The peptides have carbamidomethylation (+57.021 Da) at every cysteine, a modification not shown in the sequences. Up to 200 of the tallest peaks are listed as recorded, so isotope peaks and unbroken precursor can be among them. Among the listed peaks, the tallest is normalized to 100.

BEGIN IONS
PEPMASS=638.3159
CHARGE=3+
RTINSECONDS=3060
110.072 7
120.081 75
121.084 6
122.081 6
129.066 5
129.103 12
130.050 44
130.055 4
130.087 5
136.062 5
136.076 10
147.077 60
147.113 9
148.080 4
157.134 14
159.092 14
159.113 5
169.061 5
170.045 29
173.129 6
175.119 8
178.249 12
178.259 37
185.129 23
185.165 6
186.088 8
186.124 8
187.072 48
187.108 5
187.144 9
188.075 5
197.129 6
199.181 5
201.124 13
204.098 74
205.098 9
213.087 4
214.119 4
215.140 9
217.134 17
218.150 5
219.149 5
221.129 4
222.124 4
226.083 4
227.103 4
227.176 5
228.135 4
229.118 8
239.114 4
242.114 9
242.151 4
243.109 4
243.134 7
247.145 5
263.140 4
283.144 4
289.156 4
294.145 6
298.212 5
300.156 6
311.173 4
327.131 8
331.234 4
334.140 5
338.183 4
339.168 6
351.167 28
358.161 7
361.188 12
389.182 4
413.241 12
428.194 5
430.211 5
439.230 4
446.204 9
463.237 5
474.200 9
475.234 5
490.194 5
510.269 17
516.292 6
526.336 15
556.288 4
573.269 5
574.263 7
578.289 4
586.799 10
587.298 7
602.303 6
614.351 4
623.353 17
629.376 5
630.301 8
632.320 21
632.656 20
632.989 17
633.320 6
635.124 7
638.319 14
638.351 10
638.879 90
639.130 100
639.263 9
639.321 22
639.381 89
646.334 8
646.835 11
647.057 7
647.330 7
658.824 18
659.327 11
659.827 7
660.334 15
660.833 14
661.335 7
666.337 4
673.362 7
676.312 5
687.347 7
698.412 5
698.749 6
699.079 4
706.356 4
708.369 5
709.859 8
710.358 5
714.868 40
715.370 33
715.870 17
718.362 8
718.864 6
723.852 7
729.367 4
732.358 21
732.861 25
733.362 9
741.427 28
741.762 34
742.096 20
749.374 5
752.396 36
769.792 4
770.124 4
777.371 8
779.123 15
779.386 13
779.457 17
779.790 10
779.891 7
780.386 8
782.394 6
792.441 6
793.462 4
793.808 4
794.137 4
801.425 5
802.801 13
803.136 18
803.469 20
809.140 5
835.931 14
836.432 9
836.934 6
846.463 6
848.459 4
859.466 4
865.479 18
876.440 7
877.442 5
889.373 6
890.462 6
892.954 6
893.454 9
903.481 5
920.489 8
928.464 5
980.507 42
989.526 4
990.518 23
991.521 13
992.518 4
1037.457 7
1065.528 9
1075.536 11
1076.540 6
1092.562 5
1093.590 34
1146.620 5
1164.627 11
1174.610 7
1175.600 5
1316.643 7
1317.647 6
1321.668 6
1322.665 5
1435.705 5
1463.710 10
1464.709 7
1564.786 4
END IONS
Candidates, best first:
1) SGPFGQIFRPDNFVFGQ: 0.99
PTMs: none; Monoisotopic mass: 1911.9268 Da; Precursor mass error: -0.5 ppm; Intensity explained: 30%; Neutral mass: 1911.926 Da; Specificity: one end was not made by the enzyme; Residues the ladder does not order: S1-P3, F8-R9, P10-N12
Matched peaks: 120.081 F immonium, 121.084 F immonium isotope, 129.066 y1-H2O+, 130.050 y1-NH3+, 147.077 y1+, 148.080 y1+ isotope, 186.088 y2-H2O+, 187.072 y2-NH3+, 188.075 y2-NH3+ isotope, 204.098 y2+, 214.119 a3+, 242.114 b3+, 327.131 internal-PDN, 334.140 y3-NH3+, 351.167 y3+, 361.188 a4+, 389.182 b4+, 428.194 b5-H2O+, 430.211 internal-PFGQ, 446.204 b5+, 474.200 internal-PDNF, 573.269 internal-PDNFV, 574.263 b6+, 632.320 prec-H2O+++, 632.656 prec-H2O+++ isotope, 632.989 prec-H2O+++ 2nd isotope, 633.320 prec-H2O+++ 3rd isotope, 638.319 prec+++, 658.824 b12++, 659.327 b12++ isotope, 659.827 b12++ 2nd isotope, 687.347 b7+, 723.852 b13-NH3++, 732.358 b13++, 732.861 b13++ isotope, 733.362 b13++ 2nd isotope, 876.440 y15-NH3++, 990.518 b9+, 991.521 b9+ isotope, 992.518 b9+ 2nd isotope, 1316.643 b12+, 1317.647 b12+ isotope, 1321.668 y11-H2O+, 1322.665 y11-H2O+ isotope, 1463.710 b13+, 1464.709 b13+ isotope

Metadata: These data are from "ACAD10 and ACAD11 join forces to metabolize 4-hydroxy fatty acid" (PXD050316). The specimen is from Homo sapiens. Sample conditions: material: cell lysate affinity pull-down; extract: anti-HA pull-down. Protease for the digest: trypsin. Acquisition details: instrument Orbitrap Fusion Lumos, fragmentation HCD.